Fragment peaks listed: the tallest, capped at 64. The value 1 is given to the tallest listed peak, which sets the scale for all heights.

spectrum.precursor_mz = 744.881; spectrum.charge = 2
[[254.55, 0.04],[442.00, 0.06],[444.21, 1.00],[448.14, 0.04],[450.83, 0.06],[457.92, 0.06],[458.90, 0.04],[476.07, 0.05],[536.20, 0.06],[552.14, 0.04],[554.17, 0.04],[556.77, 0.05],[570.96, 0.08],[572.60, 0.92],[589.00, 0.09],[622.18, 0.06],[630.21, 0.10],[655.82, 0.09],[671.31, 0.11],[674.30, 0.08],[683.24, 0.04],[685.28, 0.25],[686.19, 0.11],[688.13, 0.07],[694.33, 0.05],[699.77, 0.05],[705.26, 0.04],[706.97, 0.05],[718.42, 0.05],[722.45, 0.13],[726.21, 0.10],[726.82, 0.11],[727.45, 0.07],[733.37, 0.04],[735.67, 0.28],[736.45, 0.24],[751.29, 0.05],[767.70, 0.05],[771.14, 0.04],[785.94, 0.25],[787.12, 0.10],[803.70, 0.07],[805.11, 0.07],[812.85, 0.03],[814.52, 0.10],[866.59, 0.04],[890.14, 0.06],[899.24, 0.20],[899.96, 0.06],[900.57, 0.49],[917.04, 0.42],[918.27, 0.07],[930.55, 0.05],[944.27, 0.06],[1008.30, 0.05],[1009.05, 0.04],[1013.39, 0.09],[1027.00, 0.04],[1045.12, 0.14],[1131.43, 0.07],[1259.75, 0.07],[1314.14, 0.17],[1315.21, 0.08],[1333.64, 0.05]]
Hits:
* TQDMLSQIKPGDR - very high, 99%
Modified residues: none
Formula: C61H105N19O22S
Calculated monoisotopic mass: 1487.7402 Da
Organism: Trichococcus patagoniensis
Observed mass: 1487.747 Da
Identified fragments: y4 = 444.21; a4 = 448.14; y8²⁺ = 450.83; b4-H2O = 457.92; b4 = 476.07; y5-H2O = 554.17; b5-H2O = 570.96; y10²⁺ = 572.60; b5 = 589.00; y11²⁺ = 630.21; y6 = 685.28; y6 M+1 = 686.19; y12²⁺ = 694.33; precursor-H2O²⁺ = 735.67; b8-H2O = 899.24; y8 = 900.57; b8 = 917.04; y9 = 1013.39

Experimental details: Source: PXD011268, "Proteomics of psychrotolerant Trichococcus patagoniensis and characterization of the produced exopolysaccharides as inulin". Source species: Trichococcus patagoniensis. The enzyme used for digestion was trypsin. Spectra were recorded on LTQ Orbitrap using CID fragmentation. Fragment tolerance: 0.5 m/z.